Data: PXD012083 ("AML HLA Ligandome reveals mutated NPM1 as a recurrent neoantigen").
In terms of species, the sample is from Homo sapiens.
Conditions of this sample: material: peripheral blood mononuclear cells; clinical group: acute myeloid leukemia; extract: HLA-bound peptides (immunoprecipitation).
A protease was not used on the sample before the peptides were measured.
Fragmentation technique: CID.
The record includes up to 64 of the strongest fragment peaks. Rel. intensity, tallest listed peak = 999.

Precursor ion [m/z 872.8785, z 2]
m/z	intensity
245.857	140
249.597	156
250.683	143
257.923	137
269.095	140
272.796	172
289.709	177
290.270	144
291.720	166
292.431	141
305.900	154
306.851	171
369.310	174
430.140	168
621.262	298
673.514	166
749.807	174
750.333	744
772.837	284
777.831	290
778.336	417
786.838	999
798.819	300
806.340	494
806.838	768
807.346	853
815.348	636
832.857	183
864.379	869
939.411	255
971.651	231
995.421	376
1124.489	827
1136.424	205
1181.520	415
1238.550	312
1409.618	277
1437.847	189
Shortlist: {"FGGSRNMGGPYGGGNYGP": 0.99}
Mods: none
Molecular formula: C75H105N23O24S
Theoretical neutral mass: 1743.7424 Da
Precursor mass error: +0.1 ppm
Explained intensity: 67%
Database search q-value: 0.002
Source protein: Heterogeneous nuclear ribonucleoproteins A2/B1 (HNRNPA2B1, P22626)
Organism: Homo sapiens
Peak annotations:
621.26  y7
995.42  y11
750.33  b7
807.35  b8
864.38  b9
1124.49  b11
1181.52  b12
1238.55  b13
1409.62  b15
786.84  b16++
815.35  b17++
777.83  b16-H2O++
778.34  b16-NH3++
806.34  b17-H2O++
806.84  b17-NH3++